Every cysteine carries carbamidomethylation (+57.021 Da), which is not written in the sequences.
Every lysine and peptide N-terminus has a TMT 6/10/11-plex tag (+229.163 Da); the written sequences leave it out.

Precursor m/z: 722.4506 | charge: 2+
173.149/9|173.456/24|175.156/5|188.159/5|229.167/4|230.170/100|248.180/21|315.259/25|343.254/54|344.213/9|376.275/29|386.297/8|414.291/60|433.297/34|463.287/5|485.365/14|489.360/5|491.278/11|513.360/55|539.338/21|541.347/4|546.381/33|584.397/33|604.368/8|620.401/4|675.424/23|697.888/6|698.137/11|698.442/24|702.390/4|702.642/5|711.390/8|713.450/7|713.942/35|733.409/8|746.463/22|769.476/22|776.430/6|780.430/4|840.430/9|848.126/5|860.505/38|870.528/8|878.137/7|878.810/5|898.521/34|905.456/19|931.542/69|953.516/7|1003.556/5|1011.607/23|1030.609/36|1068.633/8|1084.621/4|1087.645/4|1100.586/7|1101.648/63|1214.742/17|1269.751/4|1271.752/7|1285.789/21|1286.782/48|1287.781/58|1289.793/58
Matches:
1. LAVANAELGK	0.99
Error: +0.3 ppm; Matched intensity: 65%; Cleavages seen: 9 of 9; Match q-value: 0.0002; Precursor neutral mass: 1442.887 Da; Order taken from the database: none
Marked peaks: y1 at 376.275; y2 at 433.297; y3 at 546.381; y4 at 675.424; y5 at 746.463; y6 at 860.505; y7 at 931.542; y8 at 1030.609; y9 at 1101.648; b1 at 343.254; b2 at 414.291; b3 at 513.360; b4 at 584.397; b5 at 698.442; b6 at 769.476; b7 at 898.521; b8 at 1011.607; b9 at 1068.633; y9-NH3 at 1084.621; a1 at 315.259; a2 at 386.297; a3 at 485.365; a7 at 870.528; precursor-H2O++ at 713.450; precursor-NH3++ at 713.942; whole tag at 230.170
Likely co-fragmented peptide: NFIEGDYK/2 at m/z 722.40, with y2 at 539.338; b3 at 604.368; y4 at 711.390; b4 at 733.409; y5 at 840.430; b6 at 905.456; y6 at 953.516; y7 at 1100.586

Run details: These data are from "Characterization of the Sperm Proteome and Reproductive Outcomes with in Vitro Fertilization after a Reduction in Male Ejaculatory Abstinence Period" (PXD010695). Species of origin: Homo sapiens. Sample details: material: sperm from semen; clinical group: normal. The protease used was trypsin. The instrument was Orbitrap Fusion, and the fragmentation method was HCD.